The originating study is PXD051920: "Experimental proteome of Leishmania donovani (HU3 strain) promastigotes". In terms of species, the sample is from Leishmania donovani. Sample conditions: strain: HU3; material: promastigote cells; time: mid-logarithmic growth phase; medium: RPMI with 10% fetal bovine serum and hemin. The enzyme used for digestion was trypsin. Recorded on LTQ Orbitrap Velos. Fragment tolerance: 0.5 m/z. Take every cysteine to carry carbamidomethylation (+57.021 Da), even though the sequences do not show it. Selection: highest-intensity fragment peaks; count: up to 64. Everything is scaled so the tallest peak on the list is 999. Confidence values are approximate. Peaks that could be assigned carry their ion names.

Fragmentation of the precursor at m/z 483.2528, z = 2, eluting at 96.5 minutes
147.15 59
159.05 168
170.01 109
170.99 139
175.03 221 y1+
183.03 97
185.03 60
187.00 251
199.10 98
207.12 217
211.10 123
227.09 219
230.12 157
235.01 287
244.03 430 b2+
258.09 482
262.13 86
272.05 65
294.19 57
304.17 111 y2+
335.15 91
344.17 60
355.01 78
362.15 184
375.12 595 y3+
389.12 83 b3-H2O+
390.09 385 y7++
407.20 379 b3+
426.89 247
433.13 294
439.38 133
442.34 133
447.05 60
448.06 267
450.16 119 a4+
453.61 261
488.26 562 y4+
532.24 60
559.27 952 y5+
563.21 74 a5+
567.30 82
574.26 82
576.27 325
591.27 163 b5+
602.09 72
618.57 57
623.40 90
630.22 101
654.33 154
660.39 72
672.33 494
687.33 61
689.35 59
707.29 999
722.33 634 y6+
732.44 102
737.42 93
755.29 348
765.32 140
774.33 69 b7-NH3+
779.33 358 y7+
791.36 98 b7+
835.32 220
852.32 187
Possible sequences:
* WGYALAER [highly likely, 90%]
Formula: C45H64N12O12
Error: +14.9 ppm
Observed mass: 964.491 Da
Order not shown by the fragments: none